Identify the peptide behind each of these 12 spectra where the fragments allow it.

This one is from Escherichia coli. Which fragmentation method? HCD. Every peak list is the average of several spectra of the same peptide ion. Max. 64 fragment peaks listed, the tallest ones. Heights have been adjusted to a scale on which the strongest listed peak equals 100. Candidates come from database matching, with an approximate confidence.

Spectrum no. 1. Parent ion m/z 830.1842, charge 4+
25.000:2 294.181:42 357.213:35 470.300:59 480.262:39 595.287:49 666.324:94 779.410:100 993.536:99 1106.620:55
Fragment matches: y2 +FK (294.181); y3 +W (480.262); y4 +D (595.287); y5 +A (666.324); y6 +L (779.410); y8 +TL (993.536); y9 +I (1106.620); b5 (470.300)
First choice: ALIATPSISATEEALDQSNADLITLLADWFK - fairly confident, 90%
Backbone bonds with an ion: 8 of 30

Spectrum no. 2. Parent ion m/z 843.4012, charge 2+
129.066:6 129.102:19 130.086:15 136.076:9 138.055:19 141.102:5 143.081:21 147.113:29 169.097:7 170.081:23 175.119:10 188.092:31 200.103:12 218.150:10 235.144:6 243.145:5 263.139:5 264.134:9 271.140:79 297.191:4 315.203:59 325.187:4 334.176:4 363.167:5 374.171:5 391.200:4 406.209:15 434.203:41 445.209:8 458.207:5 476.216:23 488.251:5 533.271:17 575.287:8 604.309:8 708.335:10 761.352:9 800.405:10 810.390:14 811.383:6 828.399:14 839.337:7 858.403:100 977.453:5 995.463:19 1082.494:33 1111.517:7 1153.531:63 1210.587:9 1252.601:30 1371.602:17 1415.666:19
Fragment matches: y1 +K (147.113); y2 +A (218.150); y3 +P (315.203); y4 +C[Carboxymethyl] (476.216); y5 +V (575.287); y7 +GE (761.352); y8 +P (858.403); y9 +H (995.463); y10 +S (1082.494); y11 +A (1153.531); y12 +V (1252.601); y13 +Y (1415.666); y13(2+) (708.335); b2 +AA (143.081); b3 +Q (271.140); b4 +Y (434.203); b5 +V (533.271); b6 +A (604.309); b8 +SH (828.399); b11 +PGE (1111.517); b12 +V (1210.587); b13 +C[Carboxymethyl] (1371.602); y1-H2O (129.102); y1-NH3 (130.086); y3-H2O (297.191); y4-H2O (458.207); y9-H2O (977.453); b8-H2O (810.390); a3 (243.145); a4 (406.209); a8 (800.405); internal PA-CO (141.102); internal PA (169.097); internal AQ (200.103); internal YV-CO (235.144); internal YV (263.139); internal YVA (334.176); internal AQY (363.167); internal QYV (391.200); imm Y (136.076); b8-H2O iso1 (811.383)
First choice: AAQYVASHPGEVC[Carboxymethyl]PAK - confident, 99%
Backbone bonds with an ion: 13 of 15

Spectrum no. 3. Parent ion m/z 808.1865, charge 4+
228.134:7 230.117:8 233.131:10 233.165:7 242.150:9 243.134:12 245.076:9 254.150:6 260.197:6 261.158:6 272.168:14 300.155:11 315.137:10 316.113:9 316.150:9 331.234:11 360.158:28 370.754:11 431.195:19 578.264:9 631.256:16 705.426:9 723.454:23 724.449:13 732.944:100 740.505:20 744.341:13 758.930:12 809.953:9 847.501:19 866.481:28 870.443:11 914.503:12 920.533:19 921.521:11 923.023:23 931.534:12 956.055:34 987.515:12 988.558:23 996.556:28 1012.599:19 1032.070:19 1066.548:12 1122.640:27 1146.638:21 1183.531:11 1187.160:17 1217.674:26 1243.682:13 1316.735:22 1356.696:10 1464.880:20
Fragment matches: y2 +LK (260.197); y3 +A (331.234); y7 (740.505); y7(2+) (370.754); y14 (1464.880); y14(2+) (732.944); y17(2+) +FLD (920.533); y18(2+) +A (956.055); y19(2+) +I (1012.599); y21(2+) +GY (1122.640); y22(2+) +E (1187.160); y23(2+) +L (1243.682); b3 +ADE (316.113); b6 +SDL (631.256); b7 +I (744.341); internal FL-CO (233.165); internal LE (243.134); internal DE (245.076); internal FL (261.158); internal LEG (300.155); internal SDL (316.150)
First choice: ADESDLILEGYIAFLDPPKETTAPALKALK - fairly confident, 90%
Backbone bonds with an ion: 12 of 29

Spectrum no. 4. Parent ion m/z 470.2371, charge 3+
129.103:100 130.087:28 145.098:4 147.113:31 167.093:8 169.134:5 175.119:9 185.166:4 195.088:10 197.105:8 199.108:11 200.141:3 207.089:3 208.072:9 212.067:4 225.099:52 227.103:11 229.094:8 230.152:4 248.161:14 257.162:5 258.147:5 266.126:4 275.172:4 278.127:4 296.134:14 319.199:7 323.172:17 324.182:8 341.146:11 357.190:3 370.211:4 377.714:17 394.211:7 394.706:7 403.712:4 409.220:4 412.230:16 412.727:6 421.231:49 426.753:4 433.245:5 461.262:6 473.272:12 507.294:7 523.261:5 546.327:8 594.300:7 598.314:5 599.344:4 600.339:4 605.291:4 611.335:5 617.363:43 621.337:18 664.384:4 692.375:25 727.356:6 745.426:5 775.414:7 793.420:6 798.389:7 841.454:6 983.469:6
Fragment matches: y1 +K (147.113); y2 +Q (275.172); y3 +H (412.230); y4 +W (598.314); y5 +E (727.356); y6 +A (798.389); y8 +NA (983.469); y10(2+) +PE (605.291); b2 +AK (200.141); y1-H2O (129.103); y1-NH3 (130.087); y2-H2O (257.162); y2-NH3 (258.147); b5-NH3 (523.261); b6-NH3 (594.300)
First choice: AKPENAAEWHQK - confident, 99%
Backbone bonds with an ion: 8 of 11

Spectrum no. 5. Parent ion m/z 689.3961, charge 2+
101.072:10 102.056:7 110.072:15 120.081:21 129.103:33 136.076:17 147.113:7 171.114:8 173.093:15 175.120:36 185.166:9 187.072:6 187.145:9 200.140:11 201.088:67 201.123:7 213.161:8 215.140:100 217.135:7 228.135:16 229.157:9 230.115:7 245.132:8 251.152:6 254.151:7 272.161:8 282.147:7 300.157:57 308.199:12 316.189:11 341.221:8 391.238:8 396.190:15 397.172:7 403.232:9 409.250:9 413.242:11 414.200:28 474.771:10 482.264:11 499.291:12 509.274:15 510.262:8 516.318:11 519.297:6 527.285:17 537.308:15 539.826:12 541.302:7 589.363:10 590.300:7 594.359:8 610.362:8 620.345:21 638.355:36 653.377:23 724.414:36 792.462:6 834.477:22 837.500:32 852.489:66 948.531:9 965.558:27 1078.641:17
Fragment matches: y1 +R (175.120); y3 +LD (403.232); y4 +L (516.318); y5 +H (653.377); y6 +A (724.414); y7 +L (837.500); y8 +Q (965.558); y9 +L (1078.641); y9(2+) (539.826); y10(2+) +V (589.363); b2 +AE (201.088); b3 +V (300.157); b4 +L (413.242); b5 +Q (541.302); y4-NH3 (499.291); y8-NH3 (948.531); y8-NH3(2+) (474.771); b3-H2O (282.147); a2 (173.093); a3 (272.161); internal VLQ (341.221); imm Q (101.072); imm E (102.056); imm H (110.072)
First choice: AEVLQLAHLLDR - confident, 99%
Backbone bonds with an ion: 9 of 11

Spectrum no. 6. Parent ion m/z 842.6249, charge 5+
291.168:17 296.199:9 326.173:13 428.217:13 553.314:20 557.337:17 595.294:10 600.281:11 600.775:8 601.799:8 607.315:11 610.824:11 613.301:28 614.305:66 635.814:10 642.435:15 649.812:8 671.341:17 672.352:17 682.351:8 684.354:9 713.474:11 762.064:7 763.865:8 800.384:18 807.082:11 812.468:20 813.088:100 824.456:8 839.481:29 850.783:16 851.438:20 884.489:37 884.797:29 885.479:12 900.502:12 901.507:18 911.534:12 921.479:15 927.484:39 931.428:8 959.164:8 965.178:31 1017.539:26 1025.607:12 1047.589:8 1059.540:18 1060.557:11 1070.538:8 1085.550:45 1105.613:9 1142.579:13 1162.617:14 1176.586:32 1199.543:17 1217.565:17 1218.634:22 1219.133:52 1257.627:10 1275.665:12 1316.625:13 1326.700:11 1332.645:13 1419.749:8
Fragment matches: y3 +SGK (291.168); y8 (812.468); y9 +V (911.534); y11 +GH (1105.613); y11(2+) (553.314); y12(2+) +N[Deamidated] (610.824); y22(2+) (1219.133); y22(3+) (813.088); y23(2+) +L (1275.665); y23(3+) (850.783); y25(3+) +ET (927.484); y26(3+) +L (965.178); b6 (671.341); b7 +E (800.384); b8 +M (931.428); b11 +QGT (1217.565); b12 +V (1316.625); y13-NH3 (1332.645); b11-H2O (1199.543); b11-H2O(2+) (600.281); b11-NH3(2+) (600.775); b12-H2O(2+) (649.812)
First choice: AKEDNIEMQGTVLETLPNTMFRVELEN[Deamidated]GHVVTAHISGK - fairly confident, 90%
Backbone bonds with an ion: 13 of 37

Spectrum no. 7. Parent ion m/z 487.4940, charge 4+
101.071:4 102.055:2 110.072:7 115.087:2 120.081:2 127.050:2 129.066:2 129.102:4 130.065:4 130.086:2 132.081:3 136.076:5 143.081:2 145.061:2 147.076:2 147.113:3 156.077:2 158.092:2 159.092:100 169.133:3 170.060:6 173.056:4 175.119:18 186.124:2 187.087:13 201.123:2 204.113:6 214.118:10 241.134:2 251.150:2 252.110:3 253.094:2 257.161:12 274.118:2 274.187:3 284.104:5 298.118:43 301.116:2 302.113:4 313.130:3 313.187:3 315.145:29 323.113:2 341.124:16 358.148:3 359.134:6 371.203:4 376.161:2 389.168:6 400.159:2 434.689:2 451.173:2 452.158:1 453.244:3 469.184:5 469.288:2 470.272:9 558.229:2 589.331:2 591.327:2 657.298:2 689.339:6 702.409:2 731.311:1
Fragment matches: y1 +K (147.113); y6 (731.311); y7(2+) +H (434.689); b5 (558.229); b6 +V (657.298); y1-H2O (129.102); y1-NH3 (130.086); y2-NH3 (201.123); imm E (102.055); imm H (110.072); imm Y (136.076)
First choice: AEHYGVPVILHTDHC[Carbamidomethyl]AK - fairly confident, 90%
Backbone bonds with an ion: 5 of 16

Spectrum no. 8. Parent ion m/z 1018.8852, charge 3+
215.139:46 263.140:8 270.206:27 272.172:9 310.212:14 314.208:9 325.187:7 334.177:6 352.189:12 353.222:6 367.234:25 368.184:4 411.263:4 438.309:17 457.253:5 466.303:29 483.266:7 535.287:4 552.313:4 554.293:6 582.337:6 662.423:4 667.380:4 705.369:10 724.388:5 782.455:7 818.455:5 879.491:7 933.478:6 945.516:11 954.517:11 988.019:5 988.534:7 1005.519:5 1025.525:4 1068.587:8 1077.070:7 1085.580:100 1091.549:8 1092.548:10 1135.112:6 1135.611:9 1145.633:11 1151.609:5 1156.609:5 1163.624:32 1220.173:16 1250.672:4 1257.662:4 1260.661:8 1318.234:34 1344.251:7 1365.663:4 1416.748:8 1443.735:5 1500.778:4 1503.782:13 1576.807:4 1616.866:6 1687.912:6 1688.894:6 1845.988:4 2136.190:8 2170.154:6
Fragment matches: y4 (457.253); y8 (954.517); y10 +TT (1156.609); y11 +T (1257.662); y12 +W (1443.735); b8 (818.455); y23-H2O(2+) (1260.661)
First choice: AKFAVSN[Deamidated]VNGPISLVIWTTTPWTLPANR - doubtful, 30%; or AKFAVSNVN[Deamidated]GPISLVIWTTTPWTLPANR - doubtful, 30%
Same sequence; the site is what is uncertain.

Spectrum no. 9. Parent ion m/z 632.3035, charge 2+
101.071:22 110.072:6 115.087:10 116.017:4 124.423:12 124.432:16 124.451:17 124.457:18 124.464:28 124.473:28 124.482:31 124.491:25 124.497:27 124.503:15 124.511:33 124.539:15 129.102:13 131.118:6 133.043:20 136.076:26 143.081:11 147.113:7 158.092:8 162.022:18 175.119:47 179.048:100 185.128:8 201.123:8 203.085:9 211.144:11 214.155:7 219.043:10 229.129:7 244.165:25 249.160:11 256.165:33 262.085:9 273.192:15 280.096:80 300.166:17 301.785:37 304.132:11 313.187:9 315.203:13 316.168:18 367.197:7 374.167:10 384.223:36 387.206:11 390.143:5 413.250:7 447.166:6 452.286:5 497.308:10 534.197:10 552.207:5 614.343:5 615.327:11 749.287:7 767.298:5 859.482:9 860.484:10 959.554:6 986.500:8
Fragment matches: y1 +C[Carbamidomethyl] (179.048); y2 +T (280.096); y5 +SGQ (552.207); y7 +SQ (767.298); b2 +AA (143.081); b3 +L (256.165); b4 +Q (384.223); b5 +I (497.308); y2-H2O (262.085); y3-H2O (390.143); y4-H2O (447.166); y5-H2O (534.197); y7-H2O (749.287); b4-NH3 (367.197); a2 (115.087); internal ALQ (313.187); internal SGQT (374.167); imm Q (101.071); imm C(cam) (133.043)
First choice: AALQISQSGQTC[Carbamidomethyl] - confident, 99%
Backbone bonds with an ion: 7 of 11

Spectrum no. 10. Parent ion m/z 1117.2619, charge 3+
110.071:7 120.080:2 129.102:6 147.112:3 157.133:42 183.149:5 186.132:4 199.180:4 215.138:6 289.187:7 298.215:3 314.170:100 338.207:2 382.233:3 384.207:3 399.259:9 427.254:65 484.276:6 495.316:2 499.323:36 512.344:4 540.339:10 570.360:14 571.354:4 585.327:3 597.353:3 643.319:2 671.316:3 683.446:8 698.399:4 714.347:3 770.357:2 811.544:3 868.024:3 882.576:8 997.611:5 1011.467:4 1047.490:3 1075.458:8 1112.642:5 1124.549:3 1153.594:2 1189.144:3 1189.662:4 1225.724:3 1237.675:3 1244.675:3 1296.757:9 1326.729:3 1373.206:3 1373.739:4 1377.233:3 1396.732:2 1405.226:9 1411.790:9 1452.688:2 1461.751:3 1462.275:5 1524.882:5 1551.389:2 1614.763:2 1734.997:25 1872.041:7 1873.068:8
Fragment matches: y1 +K (147.112); y3 +AA (289.187); y5 +PI (499.323); y6 +A (570.360); y7 +L (683.446); y8 +K (811.544); y9 +A (882.576); y10 +D (997.611); y11 +D (1112.642); y12 +L (1225.724); y13 +A (1296.757); y14 +D (1411.790); y15 +I (1524.882); y17 +PL (1734.997); y17(2+) (868.024); y18 +H (1872.041); y23(2+) (1189.144); y26(2+) +TM[Oxidation]Q (1377.233); y28(2+) +LG (1462.275); b3 +AIE (314.170); b4 +L (427.254); b5 +L (540.339); b6 +G (597.353); b7 +T (698.399); y1-H2O (129.102); y24-NH3(2+) (1244.675); y27-H2O(2+) (1396.732); a2 (157.133); a4 (399.259); a5 (512.344); imm H (110.071); y6 iso1 (571.354); y23(2+) iso1 (1189.662); y18 iso1 (1873.068)
First choice: AIELLGTM[Oxidation]QGGYN[Deamidated]IHPLIDALDDAKLAPIAAK - confident, 99%
Backbone bonds with an ion: 21 of 31

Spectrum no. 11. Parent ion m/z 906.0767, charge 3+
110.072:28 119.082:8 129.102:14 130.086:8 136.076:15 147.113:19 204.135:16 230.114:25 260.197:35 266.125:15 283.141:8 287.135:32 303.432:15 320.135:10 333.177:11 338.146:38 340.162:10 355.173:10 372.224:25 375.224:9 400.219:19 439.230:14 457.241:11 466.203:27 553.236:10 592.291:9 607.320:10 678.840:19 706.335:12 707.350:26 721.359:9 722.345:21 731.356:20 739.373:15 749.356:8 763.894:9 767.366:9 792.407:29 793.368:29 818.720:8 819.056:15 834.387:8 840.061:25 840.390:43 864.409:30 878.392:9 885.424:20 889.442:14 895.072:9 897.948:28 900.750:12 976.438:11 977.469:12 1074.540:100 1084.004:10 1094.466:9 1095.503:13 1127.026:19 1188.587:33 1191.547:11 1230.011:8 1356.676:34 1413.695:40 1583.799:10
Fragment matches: y1 +K (147.113); y2 +L (260.197); y3 +D (375.224); b3 +AEH (338.146); b4 +Q (466.203); b5 +S (553.236); b7 +TL (767.366); y1-H2O (129.102); y1-NH3 (130.086); b3-H2O (320.135); b7-H2O (749.356); a7 (739.373); imm H (110.072); imm Y (136.076)
First choice: AEHQSTLSAGYLQSHTDMPGN[Deamidated]DDLK - fairly confident, 85%
Backbone bonds with an ion: 7 of 24

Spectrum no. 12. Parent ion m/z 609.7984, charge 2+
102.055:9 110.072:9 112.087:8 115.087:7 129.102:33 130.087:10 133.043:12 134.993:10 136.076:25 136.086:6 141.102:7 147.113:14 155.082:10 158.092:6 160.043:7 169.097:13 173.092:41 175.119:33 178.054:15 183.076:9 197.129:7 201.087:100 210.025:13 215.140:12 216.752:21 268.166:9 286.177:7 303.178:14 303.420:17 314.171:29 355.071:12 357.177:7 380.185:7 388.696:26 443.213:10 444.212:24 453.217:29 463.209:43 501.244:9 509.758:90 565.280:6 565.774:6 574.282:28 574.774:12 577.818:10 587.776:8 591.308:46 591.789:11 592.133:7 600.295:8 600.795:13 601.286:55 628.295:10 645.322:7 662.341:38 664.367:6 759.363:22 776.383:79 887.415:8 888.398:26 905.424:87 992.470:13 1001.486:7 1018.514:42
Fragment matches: y1 +R (175.119); y2 +Q (303.178); y3 +C[Carbamidomethyl] (463.209); y4 +K (591.308); y5 +A (662.341); y6 +N (776.383); y6(2+) (388.696); y7 +E (905.424); y7(2+) (453.217); y8 +I (1018.514); y8(2+) (509.758); y9(2+) +E (574.282); b2 +AE (201.087); b3 +I (314.171); b4 +E (443.213); b6 +NA (628.295); y1-NH3 (158.092); y6-NH3 (759.363); y6-NH3(2+) (380.185); y7-H2O (887.415); y7-NH3 (888.398); y7-H2O(2+) (444.212); y8-NH3 (1001.486); y8-NH3(2+) (501.244); y9-H2O(2+) (565.280); y9-NH3(2+) (565.774); b2-H2O (183.076); a2 (173.092); a3 (286.177); a6 (600.295); p-H2O(2+) (600.795); p-NH3(2+) (601.286); internal IEN (357.177); imm E (102.055); imm R-NH3 (112.087); imm C(cam) (133.043); y9(2+) iso1 (574.774)
First choice: AEIENAKC[Carbamidomethyl]QR - confident, 99%
Backbone bonds with an ion: 9 of 9